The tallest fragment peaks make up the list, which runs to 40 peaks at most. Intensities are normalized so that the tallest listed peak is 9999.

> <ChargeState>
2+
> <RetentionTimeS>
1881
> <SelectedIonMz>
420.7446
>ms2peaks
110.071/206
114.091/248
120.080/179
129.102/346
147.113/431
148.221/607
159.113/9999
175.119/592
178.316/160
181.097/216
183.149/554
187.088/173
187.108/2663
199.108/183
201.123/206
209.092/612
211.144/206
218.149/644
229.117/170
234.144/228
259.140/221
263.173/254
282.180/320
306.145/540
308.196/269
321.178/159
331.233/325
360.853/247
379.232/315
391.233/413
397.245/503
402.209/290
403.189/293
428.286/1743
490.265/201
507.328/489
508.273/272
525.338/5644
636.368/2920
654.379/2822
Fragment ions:
* 147.113 = y1 +K
* 218.149 = y2 +A
* 331.233 = y3 +L
* 428.286 = y4 +P
* 525.338 = y5 +P
* 263.173 = y5 2+
* 654.379 = y6 +E
* 187.108 = b2 +SV
* 129.102 = y1-H2O
* 201.123 = y2-NH3
* 636.368 = y6-H2O
* 159.113 = a2
* 183.149 = internal PL-CO
* 211.144 = internal PL
* 229.117 = internal VE
* 282.180 = internal PLA
* 308.196 = internal PPL
* 379.232 = internal PPLA
Assignment: SVEPPLAK
Probability correct: 99%
Could also be: none
Molecular formula: C38H65N9O12
Monoisotopic mass: 839.4753 Da
Mass error: -0.7 ppm
Explained intensity: 81%
Backbone bonds with an ion: 6 of 7
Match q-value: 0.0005
Precursor neutral mass: 839.475 Da
Stretches of unproven order: S1-V2

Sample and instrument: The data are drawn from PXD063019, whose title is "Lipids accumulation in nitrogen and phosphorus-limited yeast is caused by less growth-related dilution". The study covers Yarrowia lipolytica and Rhodotorula toruloides. Recorded for this sample: strain: IFO0880; material: cells; method: label-free data-dependent acquisition, Orbitrap Fusion Lumos. Enzyme used for proteolysis: trypsin. The data were collected using HCD fragmentation.